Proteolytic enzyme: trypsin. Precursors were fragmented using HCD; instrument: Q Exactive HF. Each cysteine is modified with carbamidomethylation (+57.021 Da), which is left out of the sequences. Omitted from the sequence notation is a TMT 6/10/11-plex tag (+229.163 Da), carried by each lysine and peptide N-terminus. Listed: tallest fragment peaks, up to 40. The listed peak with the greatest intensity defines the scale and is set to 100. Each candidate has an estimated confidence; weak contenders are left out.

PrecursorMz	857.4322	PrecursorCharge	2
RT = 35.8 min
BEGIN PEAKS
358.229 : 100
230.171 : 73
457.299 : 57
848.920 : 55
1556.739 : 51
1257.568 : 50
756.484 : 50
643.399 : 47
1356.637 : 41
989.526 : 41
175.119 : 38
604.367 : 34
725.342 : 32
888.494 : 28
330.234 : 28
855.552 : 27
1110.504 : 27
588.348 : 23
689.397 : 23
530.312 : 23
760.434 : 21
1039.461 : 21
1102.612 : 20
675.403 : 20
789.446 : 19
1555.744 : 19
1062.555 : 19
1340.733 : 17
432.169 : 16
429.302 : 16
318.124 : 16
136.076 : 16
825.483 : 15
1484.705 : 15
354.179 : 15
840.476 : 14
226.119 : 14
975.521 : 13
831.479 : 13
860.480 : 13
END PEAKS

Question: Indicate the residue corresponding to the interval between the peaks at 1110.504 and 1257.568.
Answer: A difference of 147.064 is observed; it matches phenylalanine (F), residue mass 147.068.

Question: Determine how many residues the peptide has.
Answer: 12 amino acid residues.

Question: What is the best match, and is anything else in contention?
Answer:
  QVFANAELYNCR [99%]

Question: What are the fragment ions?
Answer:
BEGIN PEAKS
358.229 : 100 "b1"
230.171 : 73 "tag ion"
457.299 : 57 "b2"
848.920 : 55 "precursor-NH3^2"
1556.739 : 51 "none"
1257.568 : 50 "y10"
756.484 : 50 "none"
643.399 : 47 "none"
1356.637 : 41 "y11"
989.526 : 41 "b7"
175.119 : 38 "y1"
604.367 : 34 "b3"
725.342 : 32 "y5"
888.494 : 28 "none"
330.234 : 28 "a1"
855.552 : 27 "none"
1110.504 : 27 "y9"
588.348 : 23 "none"
689.397 : 23 "none"
530.312 : 23 "none"
760.434 : 21 "none"
1039.461 : 21 "y8"
1102.612 : 20 "b8"
675.403 : 20 "b4"
789.446 : 19 "b5"
1555.744 : 19 "none"
1062.555 : 19 "none"
1340.733 : 17 "none"
432.169 : 16 "y3-NH3"
429.302 : 16 "a2"
318.124 : 16 "y2-NH3"
136.076 : 16 "imm(Y)"
825.483 : 15 "none"
1484.705 : 15 "none"
354.179 : 15 "none"
840.476 : 14 "none"
226.119 : 14 "none"
975.521 : 13 "none"
831.479 : 13 "none"
860.480 : 13 "b6"
END PEAKS

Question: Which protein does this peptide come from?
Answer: Tyrosine-protein kinase BAZ1B (Baz1b, A6J0E2), residues 1403 to 1414.

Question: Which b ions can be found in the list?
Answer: b1, b2, b3, b4, b5, b6, b7 and b8.

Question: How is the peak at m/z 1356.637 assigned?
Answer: The ion y11 accounts for m/z 1356.637: the last 11 residues (VFANAELYNCR), charge 1+.

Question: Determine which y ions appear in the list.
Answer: y1, y5, y8, y9, y10 and y11.